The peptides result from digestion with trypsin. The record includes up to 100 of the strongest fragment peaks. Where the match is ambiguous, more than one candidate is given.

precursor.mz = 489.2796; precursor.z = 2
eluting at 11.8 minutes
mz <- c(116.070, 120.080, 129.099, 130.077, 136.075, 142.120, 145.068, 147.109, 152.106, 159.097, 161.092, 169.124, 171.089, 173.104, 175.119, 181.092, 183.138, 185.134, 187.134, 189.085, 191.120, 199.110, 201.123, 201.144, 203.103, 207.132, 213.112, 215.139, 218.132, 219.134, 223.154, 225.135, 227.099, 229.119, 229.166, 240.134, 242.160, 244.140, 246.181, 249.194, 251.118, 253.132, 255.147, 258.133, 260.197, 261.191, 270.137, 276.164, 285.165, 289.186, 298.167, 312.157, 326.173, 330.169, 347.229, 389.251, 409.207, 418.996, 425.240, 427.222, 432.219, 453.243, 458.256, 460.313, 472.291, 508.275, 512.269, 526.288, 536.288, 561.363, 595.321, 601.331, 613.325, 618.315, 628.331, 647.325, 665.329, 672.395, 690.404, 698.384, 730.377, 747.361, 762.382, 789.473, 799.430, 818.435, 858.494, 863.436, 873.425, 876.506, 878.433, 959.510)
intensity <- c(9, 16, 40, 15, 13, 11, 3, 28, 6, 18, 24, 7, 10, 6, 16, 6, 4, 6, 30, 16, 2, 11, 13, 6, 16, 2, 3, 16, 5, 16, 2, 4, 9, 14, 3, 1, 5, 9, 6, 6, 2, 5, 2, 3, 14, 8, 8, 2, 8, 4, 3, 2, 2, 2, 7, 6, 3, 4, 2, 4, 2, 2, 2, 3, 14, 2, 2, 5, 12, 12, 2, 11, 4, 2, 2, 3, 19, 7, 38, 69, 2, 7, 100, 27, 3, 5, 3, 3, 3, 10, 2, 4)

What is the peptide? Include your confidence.
TSVETLTVK
Chance of being right: 0.99
Also possible: none

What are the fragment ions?
161.092 (a2), 189.085 (b2), 246.181 (y2), 347.229 (y3), 460.313 (y4), 561.363 (y5), 613.325 (b6-H2O), 672.395 (y6-H2O), 690.404 (y6), 789.473 (y7), 858.494 (y8-H2O), 876.506 (y8)

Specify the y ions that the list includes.
y2, y3, y4, y5, y6, y7 and y8.

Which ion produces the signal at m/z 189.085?
Peak at m/z 189.085, assigned b2: the first 2 residues (TS), charge 1+.

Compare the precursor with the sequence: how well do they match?
With a calculated m/z of 489.2793, the error comes to +0.6 ppm.